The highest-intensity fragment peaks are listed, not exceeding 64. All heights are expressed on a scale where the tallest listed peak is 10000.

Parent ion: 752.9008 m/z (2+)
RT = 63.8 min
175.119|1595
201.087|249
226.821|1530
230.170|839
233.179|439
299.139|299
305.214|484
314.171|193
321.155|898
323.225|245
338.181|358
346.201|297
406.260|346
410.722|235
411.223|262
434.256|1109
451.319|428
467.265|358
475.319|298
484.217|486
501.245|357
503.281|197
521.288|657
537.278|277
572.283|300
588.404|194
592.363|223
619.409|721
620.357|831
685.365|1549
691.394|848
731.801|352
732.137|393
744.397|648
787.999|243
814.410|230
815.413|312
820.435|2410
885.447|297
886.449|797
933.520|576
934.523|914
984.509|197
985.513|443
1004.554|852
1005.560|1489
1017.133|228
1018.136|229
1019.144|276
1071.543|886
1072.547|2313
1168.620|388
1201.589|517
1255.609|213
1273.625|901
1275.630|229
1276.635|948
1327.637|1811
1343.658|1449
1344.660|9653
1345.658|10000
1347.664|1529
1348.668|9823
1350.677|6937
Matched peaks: 175.119 y1, 305.214 tag ion, 314.171 internal-AEL, 321.155 y2-NH3, 338.181 y2, 406.260 a1, 434.256 b1, 484.217 y3-NH3, 501.245 y3, 503.281 b2-H2O, 521.288 b2, 572.283 y4, 592.363 a3, 620.357 b3, 685.365 y5, 691.394 b4, 814.410 y6, 820.435 b5, 885.447 y7, 933.520 b6, 984.509 y8, 1004.554 b7, 1071.543 y9
Possible peptides:
- [TMTpro]-ESVAELAYYR	99%
Modified residues: a TMTpro tag on the N-terminus | Mass error: -1.6 ppm | Matched intensity: 21% | Observed mass: 1503.787 Da | Order taken from the database: none

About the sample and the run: Digestion was done with trypsin. Data were collected on Orbitrap Fusion Lumos.